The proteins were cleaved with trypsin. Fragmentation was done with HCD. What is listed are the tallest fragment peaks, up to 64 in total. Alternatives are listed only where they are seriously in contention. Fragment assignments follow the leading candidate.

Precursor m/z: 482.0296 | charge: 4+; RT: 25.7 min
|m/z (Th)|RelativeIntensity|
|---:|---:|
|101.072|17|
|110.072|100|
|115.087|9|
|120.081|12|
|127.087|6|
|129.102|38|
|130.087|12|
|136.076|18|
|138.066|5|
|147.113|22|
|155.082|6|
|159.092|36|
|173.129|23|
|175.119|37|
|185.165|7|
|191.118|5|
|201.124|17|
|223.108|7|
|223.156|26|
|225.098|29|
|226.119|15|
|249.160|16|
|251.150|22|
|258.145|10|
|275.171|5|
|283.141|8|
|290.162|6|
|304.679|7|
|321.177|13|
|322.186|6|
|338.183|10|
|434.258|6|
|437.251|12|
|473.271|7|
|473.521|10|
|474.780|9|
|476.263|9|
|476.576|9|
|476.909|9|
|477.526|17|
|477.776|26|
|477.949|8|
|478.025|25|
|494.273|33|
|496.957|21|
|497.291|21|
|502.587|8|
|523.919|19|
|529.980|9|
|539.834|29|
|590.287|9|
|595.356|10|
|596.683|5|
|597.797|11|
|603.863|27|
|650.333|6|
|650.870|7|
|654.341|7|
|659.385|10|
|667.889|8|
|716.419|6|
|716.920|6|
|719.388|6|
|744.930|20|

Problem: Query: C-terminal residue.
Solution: Arginine [R].

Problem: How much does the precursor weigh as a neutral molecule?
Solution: First m/z − 1.00728, then × 4: 1924.089 Da.

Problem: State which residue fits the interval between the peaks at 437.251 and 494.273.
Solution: The gap equals 57.022 and corresponds to glycine (G), which has a residue mass of 57.021.

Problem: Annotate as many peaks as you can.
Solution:
175.119: y1
539.834: y10++
603.863: y11++
667.889: y12++
716.419: y13++
477.949: y13+++
744.930: y14++
496.957: y14+++
529.980: y15+++
596.683: y17+++
225.098: b2
338.183: b3
437.251: b4
494.273: b5
719.388: b7
474.780: y9-NH3++
595.356: y11-NH3++
659.385: y12-NH3++
476.263: b5-H2O
477.526: precursor-H2O++++
477.776: precursor-NH3++++
127.087: int. GP-CO
155.082: int. GP
173.129: int. SL-CO
201.124: int. SL
226.119: int. PQ
283.141: int. GPQ
101.072: immonium Q
110.072: immonium H
478.025: precursor-NH3++++ isotope
497.291: y14+++ isotope
716.920: y13++ isotope

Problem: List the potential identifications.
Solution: HSLVGPQQLGGRPAPVRR - 0.99

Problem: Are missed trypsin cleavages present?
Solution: Yes, 1; the enzyme did not cut after R17.

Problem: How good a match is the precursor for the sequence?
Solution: Since the calculated m/z is 482.0290, the error works out to +1.3 ppm.

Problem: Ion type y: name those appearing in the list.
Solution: y1, y10, y11, y12, y13, y14, y15 and y17.

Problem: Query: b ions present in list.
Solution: b2, b3, b4, b5 and b7.